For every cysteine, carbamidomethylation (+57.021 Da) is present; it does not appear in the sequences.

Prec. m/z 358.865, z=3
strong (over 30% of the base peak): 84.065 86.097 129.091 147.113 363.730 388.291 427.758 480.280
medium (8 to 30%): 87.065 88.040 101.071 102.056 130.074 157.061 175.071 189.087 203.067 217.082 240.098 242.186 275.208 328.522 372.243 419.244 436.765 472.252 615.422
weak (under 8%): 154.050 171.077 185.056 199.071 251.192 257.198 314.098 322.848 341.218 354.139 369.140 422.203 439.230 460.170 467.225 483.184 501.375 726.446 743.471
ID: DSLENQLKK, likely / DSELNQLKK, unlikely
Neutral mass: 1073.573 Da
Fragment assignments under the best match: [(86.10, "immonium L/I"), (88.04, "a1"), (101.07, "immonium Q"), (102.06, "immonium E"), (147.11, "y1"), (175.07, "a2"), (185.06, "b2-H2O"), (203.07, "b2"), (242.19, "LK internal"), (257.20, "y2-H2O"), (275.21, "y2"), (388.29, "y3"), (427.76, "y7-H2O(2+)"), (436.77, "y7(2+)"), (480.28, "y8(2+)")]

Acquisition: The sample derives from Xenopus laevis. The study asks how folate receptor 1 (FOLR1) acts during neural tube formation beyond its role in folate transport. FOLR1 was immunoprecipitated from lysates of neurulating Xenopus laevis embryos, and the co-precipitated proteins were identified by LC-MS/MS. Control immunoprecipitations used anti-GFP antibody or normal rabbit IgG. Enzyme used for proteolysis: trypsin. Tandem mass spectra were obtained on Q Exactive.